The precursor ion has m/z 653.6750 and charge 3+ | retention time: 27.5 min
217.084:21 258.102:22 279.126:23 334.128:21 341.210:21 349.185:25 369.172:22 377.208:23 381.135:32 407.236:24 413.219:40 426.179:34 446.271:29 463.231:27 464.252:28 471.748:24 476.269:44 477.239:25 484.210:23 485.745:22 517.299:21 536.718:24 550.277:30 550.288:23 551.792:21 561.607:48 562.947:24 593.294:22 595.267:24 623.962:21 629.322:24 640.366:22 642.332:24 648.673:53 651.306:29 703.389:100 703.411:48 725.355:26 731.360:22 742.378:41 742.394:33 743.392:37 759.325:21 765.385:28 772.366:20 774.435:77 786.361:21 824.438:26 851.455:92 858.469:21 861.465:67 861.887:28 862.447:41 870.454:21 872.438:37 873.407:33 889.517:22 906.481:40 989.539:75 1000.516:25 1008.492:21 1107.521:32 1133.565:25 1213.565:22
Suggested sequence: WADKLQVEQSAVQELSK 90%
Modified residues: none; Monoisotopic mass: 1958.0109 Da; Precursor mass error: -3.9 ppm; Neutral mass: 1958.003 Da
Annotated peaks:
  476.269 y4
  477.239 b8-NH3++
  484.210 b4-NH3
  485.745 b8++
  593.294 b10++
  703.389 y6
  725.355 b6-NH3
  742.378 b13++
  742.394 b6
  774.435 y7
  824.438 b7-NH3
  851.455 y15++
  861.465 y8
  989.539 y9

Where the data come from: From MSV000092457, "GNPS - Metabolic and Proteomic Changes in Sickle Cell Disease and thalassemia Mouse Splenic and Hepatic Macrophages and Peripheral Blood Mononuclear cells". The analysed material came from Mus musculus. Sample details: material: spleen macrophages; health: beta-thalassemia; genotype: Hbbth3/+ (heterozygous beta1/beta2 globin deletion). The protein sample was treated with trypsin for digestion. The spectra were recorded on timsTOF Pro 2.